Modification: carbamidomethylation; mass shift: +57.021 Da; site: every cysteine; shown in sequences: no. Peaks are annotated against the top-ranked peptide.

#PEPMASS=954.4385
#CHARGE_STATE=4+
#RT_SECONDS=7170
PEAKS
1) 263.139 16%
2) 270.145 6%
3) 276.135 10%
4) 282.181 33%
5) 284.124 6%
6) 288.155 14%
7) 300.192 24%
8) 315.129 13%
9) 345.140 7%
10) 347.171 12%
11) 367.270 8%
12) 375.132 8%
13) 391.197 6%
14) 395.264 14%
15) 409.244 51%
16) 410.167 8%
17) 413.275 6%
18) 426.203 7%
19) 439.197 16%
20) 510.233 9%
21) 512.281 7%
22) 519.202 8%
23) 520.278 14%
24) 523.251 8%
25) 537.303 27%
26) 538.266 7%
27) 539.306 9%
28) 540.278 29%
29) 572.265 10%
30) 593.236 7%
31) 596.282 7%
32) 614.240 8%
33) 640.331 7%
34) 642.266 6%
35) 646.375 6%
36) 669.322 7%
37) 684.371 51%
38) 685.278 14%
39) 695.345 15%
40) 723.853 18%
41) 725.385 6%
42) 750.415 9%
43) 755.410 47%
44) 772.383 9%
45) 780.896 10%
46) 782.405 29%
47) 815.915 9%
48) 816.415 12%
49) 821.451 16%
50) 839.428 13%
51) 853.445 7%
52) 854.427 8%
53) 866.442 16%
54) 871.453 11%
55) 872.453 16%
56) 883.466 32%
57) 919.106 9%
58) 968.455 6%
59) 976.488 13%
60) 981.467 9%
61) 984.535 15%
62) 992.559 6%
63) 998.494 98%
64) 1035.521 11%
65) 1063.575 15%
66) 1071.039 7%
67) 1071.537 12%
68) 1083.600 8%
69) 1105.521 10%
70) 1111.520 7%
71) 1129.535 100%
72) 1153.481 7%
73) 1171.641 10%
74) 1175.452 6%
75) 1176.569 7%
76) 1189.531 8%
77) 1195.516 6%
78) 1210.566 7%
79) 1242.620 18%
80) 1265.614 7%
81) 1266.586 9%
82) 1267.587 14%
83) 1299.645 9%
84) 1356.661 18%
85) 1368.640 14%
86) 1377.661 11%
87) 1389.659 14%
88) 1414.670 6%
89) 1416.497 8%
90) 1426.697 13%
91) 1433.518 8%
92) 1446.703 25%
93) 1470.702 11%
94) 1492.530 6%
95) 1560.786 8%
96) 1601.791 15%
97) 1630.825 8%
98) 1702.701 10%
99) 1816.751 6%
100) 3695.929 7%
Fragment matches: 409.244 is y3 +YVK, 537.303 is y4 +Q, 684.371 is y5 +F, 755.410 is y6 +A, 883.466 is y7 +Q, 998.494 is y8 +D, 1129.535 is y9 +M, 1242.620 is y10 +L, 1299.645 is y11 +G, 1356.661 is y12 +G, 1470.702 is y13 +N, 300.192 is b3 +LVS, 413.275 is b4 +L, 871.453 is b8, 984.535 is b9 +L, 1083.600 is b10 +V, 1601.791 is b14, 520.278 is y4-NH3, 866.442 is y7-NH3, 981.467 is y8-NH3, 1111.520 is y9-H2O, 282.181 is b3-H2O, 395.264 is b4-H2O, 853.445 is b8-H2O, 854.427 is b8-NH3, 263.139 is YV internal, 270.145 is SLS-H2O internal, 276.135 is FQ internal, 284.124 is PEG internal, 288.155 is SLS internal, 315.129 is DQA internal, 345.140 is SEQ internal, 347.171 is QAF internal, 375.132 is VDC internal, 391.197 is QYV internal, 439.197 is FQY internal, 510.233 is AFQY internal, 519.202 is DCSR internal, 538.266 is FQYV internal
Rank 1: LVSLSEQNLVDCSRPEGNEGCNGGLMDQAFQYVK
Confidence: 99%
Competing matches: none in contention
Chemical formula: C159H252N46O57S3
Error: -3.9 ppm
Share of listed intensity explained: 56%
Bonds covered: 17 of 33
Residues whose order the peaks leave open: L1-S3, S5-N8, D11-R14, P15-C21, Y32-K34

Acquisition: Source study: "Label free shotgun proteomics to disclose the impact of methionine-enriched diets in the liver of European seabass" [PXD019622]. Sample species: Dicentrarchus labrax. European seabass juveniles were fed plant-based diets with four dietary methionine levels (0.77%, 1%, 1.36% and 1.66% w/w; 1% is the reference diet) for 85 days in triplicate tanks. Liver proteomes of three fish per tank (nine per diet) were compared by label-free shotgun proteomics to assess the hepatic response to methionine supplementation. Sample conditions: material: liver; time: 85 days of feeding. The proteins were cleaved with trypsin. Instrument of acquisition: Q Exactive.